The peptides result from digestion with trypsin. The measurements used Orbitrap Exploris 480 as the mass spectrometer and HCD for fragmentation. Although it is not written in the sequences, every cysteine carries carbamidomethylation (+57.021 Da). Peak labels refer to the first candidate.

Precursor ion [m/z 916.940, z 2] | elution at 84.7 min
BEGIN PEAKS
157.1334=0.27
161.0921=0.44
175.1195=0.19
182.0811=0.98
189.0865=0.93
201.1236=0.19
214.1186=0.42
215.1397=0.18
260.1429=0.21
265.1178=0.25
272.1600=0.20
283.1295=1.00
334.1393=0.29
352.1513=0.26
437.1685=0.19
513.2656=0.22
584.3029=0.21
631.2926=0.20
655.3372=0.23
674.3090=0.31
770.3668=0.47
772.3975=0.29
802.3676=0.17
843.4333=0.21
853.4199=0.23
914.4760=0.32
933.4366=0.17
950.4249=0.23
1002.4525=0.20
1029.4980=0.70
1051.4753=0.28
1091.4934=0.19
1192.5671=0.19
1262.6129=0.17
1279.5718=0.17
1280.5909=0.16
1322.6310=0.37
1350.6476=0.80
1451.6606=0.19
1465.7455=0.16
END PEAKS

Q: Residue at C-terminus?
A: Tyrosine (Y).

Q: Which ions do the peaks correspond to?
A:
161.0921  int. ST-CO
182.0811  y1
189.0865  int. ST
201.1236  int. SL
260.1429  b2
265.1178  y2-H2O
272.1600  int. SAI
283.1295  y2
352.1513  y3-H2O
437.1685  int. ADYS
513.2656  int. PSSLQ
584.3029  int. PSSLQA
631.2926  b12-H2O++
772.3975  b7
843.4333  b8
914.4760  b9
1029.4980  b10
1192.5671  b11
1350.6476  b13

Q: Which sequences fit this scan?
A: KMPSSLQAADYSAISTY
Estimated confidence: near certain, 99%

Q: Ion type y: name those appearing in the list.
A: y1 and y2.